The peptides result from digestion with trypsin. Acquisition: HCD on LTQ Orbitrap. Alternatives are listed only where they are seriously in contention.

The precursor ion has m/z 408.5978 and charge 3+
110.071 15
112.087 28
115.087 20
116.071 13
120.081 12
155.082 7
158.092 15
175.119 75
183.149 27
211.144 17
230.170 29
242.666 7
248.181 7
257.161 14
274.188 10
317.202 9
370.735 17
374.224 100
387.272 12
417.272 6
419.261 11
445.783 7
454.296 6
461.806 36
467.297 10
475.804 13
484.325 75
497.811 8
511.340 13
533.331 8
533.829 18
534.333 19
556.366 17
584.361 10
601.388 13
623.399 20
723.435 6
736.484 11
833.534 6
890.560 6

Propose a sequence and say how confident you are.
[+229.1629]-SGPIRPIVR, probability 99%

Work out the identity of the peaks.
175.119 [y1], 274.188 [y2], 387.272 [y3], 484.325 [y4], 242.666 [y4++], 454.296 [y8++], 317.202 [b1], 374.224 [b2], 584.361 [b4], 370.735 [b5++], 419.261 [b6++], 475.804 [b7++], 158.092 [y1-NH3], 257.161 [y2-NH3], 467.297 [y4-NH3], 623.399 [y5-NH3], 736.484 [y6-NH3], 833.534 [y7-NH3], 417.272 [y7-NH3++], 890.560 [y8-NH3], 445.783 [y8-NH3++], 723.435 [b5-NH3], 556.366 [a4], 155.082 [int(GP)], 183.149 [int(PI-CO)], 211.144 [int(PI)], 112.087 [imm R-NH3], 230.170 [intact tag]

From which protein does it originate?
Large ribosomal subunit protein eL13 (RPL13, P26373), residues 52 to 60.

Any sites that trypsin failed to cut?
It has none.

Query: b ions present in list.
b1, b2, b4, b5, b6 and b7.